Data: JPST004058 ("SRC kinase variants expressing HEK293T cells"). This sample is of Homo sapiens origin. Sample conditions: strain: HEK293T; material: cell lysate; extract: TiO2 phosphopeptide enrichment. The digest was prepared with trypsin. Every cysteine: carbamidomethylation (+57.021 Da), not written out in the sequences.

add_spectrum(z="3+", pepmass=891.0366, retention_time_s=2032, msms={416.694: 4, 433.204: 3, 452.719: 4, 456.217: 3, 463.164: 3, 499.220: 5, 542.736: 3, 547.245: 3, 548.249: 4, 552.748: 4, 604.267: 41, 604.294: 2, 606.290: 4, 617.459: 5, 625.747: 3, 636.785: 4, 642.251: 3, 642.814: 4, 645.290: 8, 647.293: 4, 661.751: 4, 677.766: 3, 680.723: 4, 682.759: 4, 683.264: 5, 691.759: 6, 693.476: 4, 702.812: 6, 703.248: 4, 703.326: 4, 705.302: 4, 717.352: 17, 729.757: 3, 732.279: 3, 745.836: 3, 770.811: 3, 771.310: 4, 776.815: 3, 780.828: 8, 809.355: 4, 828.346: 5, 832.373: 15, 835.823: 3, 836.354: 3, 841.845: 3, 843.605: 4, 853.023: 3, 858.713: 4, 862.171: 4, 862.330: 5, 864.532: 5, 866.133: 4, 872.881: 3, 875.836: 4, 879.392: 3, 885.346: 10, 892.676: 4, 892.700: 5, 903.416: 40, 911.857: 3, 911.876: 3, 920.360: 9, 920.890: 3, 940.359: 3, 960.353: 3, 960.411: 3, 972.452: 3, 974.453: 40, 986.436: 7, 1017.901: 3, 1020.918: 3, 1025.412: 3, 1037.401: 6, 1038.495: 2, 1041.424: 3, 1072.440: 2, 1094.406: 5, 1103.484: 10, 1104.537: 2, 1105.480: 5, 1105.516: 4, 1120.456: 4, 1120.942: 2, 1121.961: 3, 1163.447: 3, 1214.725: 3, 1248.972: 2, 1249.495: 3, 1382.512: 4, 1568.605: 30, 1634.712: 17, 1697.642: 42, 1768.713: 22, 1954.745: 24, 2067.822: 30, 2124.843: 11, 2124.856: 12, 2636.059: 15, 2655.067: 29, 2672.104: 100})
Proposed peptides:
- RSAS[Phospho]PDDDLGSSNWEAADLGNEER, 0.85
- RS[Phospho]ASPDDDLGSSNWEAADLGNEER, 0.15
Formula: C104H160N33O48P | Error: +1.8 ppm | Explained intensity: 55% | Protein: Small acidic protein (SMAP, O00193) | Measured neutral mass: 2670.088 Da | Order not shown by the fragments: R1-L9, S12-N13
Matched peaks (top candidate):
416.694 → y7²⁺
433.204 → y3
547.245 → y4
604.267 → y5
625.747 → b12-H2O²⁺
636.785 → y11-NH3²⁺
645.290 → y11²⁺
682.759 → b13-H2O²⁺
683.264 → b13-NH3²⁺
691.759 → b13²⁺
717.352 → y6
745.836 → y13²⁺
780.828 → y14-NH3²⁺
809.355 → y15-NH3²⁺
832.373 → y7
875.836 → b16-H2O²⁺
885.346 → prec-NH3³⁺
903.416 → y8
911.857 → b17-NH3²⁺
920.360 → b17²⁺
974.453 → y9
1025.412 → b19-H2O²⁺
1037.401 → b9
1094.406 → b10
1103.484 → y10
1163.447 → b11-H2O
1248.972 → b23²⁺
1249.495 → y23-NH3²⁺
1382.512 → b13
1568.605 → b14
1634.712 → y15
1697.642 → b15
1768.713 → b16
1954.745 → b18
2067.822 → b19
2124.856 → b20